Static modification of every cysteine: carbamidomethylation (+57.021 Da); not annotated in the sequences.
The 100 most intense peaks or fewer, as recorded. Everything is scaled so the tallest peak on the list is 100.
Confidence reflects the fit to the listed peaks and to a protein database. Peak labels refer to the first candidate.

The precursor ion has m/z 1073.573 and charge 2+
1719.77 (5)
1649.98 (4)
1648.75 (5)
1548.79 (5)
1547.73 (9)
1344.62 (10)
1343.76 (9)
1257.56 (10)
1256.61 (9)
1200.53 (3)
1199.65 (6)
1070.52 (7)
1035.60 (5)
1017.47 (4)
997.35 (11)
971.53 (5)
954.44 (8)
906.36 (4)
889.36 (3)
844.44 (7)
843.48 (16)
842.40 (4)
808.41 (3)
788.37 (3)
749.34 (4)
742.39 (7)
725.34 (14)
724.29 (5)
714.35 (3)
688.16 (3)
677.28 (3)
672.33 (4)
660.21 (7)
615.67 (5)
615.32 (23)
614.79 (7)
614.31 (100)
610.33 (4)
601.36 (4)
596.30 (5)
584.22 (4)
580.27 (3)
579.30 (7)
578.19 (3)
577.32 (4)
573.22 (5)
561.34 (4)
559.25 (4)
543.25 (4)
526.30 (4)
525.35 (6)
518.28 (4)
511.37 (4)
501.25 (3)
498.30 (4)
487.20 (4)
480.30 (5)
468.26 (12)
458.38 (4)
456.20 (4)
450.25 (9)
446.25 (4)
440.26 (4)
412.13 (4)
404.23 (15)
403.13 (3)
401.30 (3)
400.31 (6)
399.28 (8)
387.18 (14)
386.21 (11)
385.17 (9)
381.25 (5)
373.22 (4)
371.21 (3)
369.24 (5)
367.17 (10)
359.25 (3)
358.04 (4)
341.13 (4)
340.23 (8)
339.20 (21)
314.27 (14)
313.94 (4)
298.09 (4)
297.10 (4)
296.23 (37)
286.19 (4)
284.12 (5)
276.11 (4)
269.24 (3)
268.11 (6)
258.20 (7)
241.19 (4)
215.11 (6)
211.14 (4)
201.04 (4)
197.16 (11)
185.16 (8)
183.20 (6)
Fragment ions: y2+ (276.11); y3+ (404.23); y5+ (614.31); y6+ (742.39); y7+ (843.48); y8+ (971.53); y9+ (1070.52); y10+ (1199.65); y11+ (1256.61); y12+ (1343.76); y14+ (1547.73); y15+ (1648.75); y16+ (1719.77); b2+ (215.11); b3+ (314.27); b5+ (498.30); y2-H2O+ (258.20); y3-H2O+ (386.21); y3-NH3+ (387.18); y5-H2O+ (596.30); y6-NH3+ (725.34); y8-NH3+ (954.44); b2-H2O+ (197.16); b3-H2O+ (296.23); b5-H2O+ (480.30); a3+ (286.19); a4+ (399.28); y7+ isotope (844.44); y10+ isotope (1200.53); y14+ isotope (1548.79)
Top candidate: ITVIATGFSGEVQTQPIQEK
How sure: high, 99%
Alternative assignments: n/a
Chemical formula: C95H156N24O32; Monoisotopic mass: 2145.1317 Da; Bonds covered: 15 of 19; Species: Trichodesmium erythraeum

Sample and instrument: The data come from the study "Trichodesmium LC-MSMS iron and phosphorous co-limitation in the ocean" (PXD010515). This one is from Trichodesmium erythraeum IMS101. Peptides were produced with trypsin as the protease. The instrument was Orbitrap Fusion. Fragment tolerance: 0.5 m/z.